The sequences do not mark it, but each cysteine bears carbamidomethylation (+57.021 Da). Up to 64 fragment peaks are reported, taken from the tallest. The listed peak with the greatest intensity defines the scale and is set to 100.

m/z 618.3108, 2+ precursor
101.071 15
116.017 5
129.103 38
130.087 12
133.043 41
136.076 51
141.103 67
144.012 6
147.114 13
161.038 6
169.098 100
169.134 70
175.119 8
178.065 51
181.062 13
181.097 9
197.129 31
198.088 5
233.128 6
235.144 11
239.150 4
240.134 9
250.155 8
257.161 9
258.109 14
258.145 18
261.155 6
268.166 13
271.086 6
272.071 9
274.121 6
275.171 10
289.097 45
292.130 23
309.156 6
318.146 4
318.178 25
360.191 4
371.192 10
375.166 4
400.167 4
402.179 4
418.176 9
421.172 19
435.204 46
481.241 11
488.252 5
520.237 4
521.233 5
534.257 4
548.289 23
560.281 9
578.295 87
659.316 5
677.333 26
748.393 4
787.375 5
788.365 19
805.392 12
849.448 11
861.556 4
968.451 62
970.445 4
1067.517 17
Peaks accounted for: 147.11 is y1 | 275.17 is y2 | 435.20 is y3 | 548.29 is y4 | 677.33 is y5 | 805.39 is y6 | 968.45 is y7 | 1067.52 is y8 | 534.26 is y8 2+ | 169.10 is b2 | 268.17 is b3 | 129.10 is y1-H2O | 130.09 is y1-NH3 | 257.16 is y2-H2O | 258.15 is y2-NH3 | 418.18 is y3-NH3 | 659.32 is y5-H2O | 787.38 is y6-H2O | 788.37 is y6-NH3 | 250.16 is b3-H2O | 141.10 is a2 | 169.13 is int PV-CO | 197.13 is int PV | 258.11 is int QE | 274.12 is int LC | 292.13 is int YQ | 360.19 is int PVY | 371.19 is int QEL | 402.18 is int LCQ | 421.17 is int YQE | 488.25 is int PVYQ | 101.07 is Q immonium | 133.04 is C(cam) immonium | 136.08 is Y immonium
Peptide: APVYQELCQK (confidence 0.99)
Modified residues: only the fixed ones
Molecular formula: C54H86N14O17S
Calculated monoisotopic mass: 1234.6016 Da
Precursor mass error: +4.4 ppm
Cleavages seen: 8 of 9
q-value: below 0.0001
Protein: Uncharacterized protein (HMPREF9195_01223, A0AA87NUK7)
Probably mixed in: CQVTGIPYGGGK (2+, m/z 618.81): 261.16 is y3 | 289.10 is b2 | 318.18 is y4 | 481.24 is y5 | 578.30 is y6 | 849.45 is y9

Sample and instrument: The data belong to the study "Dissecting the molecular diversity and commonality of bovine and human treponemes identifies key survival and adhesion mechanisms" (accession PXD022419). The sample: material: cell pellet. Proteins were subjected to digestion with trypsin. Instrument = Q Exactive.